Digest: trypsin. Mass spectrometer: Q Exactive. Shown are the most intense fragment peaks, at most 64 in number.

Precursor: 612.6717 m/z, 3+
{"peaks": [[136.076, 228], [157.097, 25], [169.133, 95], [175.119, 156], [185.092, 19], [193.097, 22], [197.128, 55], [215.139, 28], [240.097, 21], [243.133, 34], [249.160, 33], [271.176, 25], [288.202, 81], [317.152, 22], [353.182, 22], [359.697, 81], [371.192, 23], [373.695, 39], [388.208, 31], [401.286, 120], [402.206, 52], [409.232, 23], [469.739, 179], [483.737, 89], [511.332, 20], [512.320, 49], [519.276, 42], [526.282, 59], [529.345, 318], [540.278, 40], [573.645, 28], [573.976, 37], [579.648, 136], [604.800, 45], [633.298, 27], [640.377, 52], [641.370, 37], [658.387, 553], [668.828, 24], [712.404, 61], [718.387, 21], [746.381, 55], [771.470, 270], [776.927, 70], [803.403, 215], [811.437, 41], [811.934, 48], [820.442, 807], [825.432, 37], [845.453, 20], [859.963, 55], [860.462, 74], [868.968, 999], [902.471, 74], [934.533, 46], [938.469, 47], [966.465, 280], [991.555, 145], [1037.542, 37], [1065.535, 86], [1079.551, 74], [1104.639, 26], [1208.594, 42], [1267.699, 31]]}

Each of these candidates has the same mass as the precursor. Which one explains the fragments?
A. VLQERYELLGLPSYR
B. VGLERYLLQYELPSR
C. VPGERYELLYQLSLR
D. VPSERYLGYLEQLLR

The answer is VPSERYLGYLEQLLR, option D. Count the b and y ions that match: 2 for A, 5 for B, 5 for C and 18 for D.

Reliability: 0.99
Peak labels: [(175.119, "y(1)"), (288.202, "y(2)"), (401.286, "y(3)"), (529.345, "y(4)"), (658.387, "y(5)"), (771.470, "y(6)"), (934.533, "y(7)"), (991.555, "y(8)"), (1104.639, "y(9)"), (1267.699, "y(10)"), (712.404, "y(11)^2"), (776.927, "y(12)^2"), (820.442, "y(13)^2"), (868.968, "y(14)^2"), (579.648, "y(14)^3"), (197.128, "b(2)"), (845.453, "b(7)"), (902.471, "b(8)"), (1065.535, "b(9)"), (271.176, "y(2)-NH3"), (511.332, "y(4)-H2O"), (512.320, "y(4)-NH3"), (640.377, "y(5)-H2O"), (811.437, "y(13)-H2O^2"), (811.934, "y(13)-NH3^2"), (859.963, "y(14)-H2O^2"), (860.462, "y(14)-NH3^2"), (169.133, "a(2)"), (1037.542, "a(9)"), (157.097, "int(PS-CO)"), (185.092, "int(PS)"), (215.139, "int(LE-CO)"), (243.133, "int(LE)"), (353.182, "int(LEQ-H2O)"), (371.192, "int(LEQ)"), (633.298, "int(PSERY)"), (746.381, "int(PSERYL)"), (136.076, "imm. Y")]